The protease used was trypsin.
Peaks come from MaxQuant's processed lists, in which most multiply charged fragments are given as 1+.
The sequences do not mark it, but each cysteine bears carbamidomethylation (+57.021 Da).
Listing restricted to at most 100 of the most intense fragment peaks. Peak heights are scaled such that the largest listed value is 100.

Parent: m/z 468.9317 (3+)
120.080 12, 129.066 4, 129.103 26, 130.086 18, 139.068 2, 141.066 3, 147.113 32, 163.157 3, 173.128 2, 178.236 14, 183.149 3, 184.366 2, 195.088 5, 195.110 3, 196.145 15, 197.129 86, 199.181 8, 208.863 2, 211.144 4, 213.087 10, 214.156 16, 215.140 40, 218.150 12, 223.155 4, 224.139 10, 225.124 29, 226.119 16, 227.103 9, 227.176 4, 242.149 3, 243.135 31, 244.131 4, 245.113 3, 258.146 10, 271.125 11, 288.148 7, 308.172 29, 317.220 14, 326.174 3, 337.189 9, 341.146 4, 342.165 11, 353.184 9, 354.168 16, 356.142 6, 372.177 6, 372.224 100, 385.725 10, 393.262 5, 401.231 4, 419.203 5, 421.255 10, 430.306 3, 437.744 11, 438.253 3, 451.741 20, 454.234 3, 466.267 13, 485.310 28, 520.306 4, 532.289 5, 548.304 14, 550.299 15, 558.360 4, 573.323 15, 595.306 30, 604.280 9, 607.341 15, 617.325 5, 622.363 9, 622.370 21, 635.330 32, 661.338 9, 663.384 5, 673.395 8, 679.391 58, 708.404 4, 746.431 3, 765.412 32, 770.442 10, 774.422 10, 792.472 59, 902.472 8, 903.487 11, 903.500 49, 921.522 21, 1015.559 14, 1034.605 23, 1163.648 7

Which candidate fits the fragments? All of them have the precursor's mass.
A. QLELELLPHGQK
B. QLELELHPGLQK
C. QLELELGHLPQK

Option C: QLELELGHLPQK. Matched b and y ions stand at 7 for A, 7 for B and 10 for C.

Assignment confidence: 0.99
Interpreted peaks:
- y1-H2O, 129.103
- y1-NH3, 130.086
- y1, 147.113
- int. LP-CO, 183.149
- int. GH, 195.088
- int. LP, 211.144
- a2, 214.156
- int. LE-CO, 215.140
- b2-H2O, 224.139
- b2-NH3, 225.124
- int. PQ, 226.119
- b2, 242.149
- int. LE, 243.135
- y2-NH3, 258.146
- int. LGH, 308.172
- b3-H2O, 353.184
- b3-NH3, 354.168
- int. ELE, 372.177
- y3, 372.224
- int. LGHL, 421.255
- b8-H2O²⁺, 451.741
- b4-H2O, 466.267
- y4, 485.310
- y10-H2O²⁺, 573.323
- b5-H2O, 595.306
- y5, 622.370
- y6, 679.391
- b6-H2O, 708.404
- b7-H2O, 765.412
- y7, 792.472
- b8-H2O, 902.472
- y8-H2O, 903.500
- y8, 921.522
- b9-H2O, 1015.559
- y9, 1034.605
- y10, 1163.648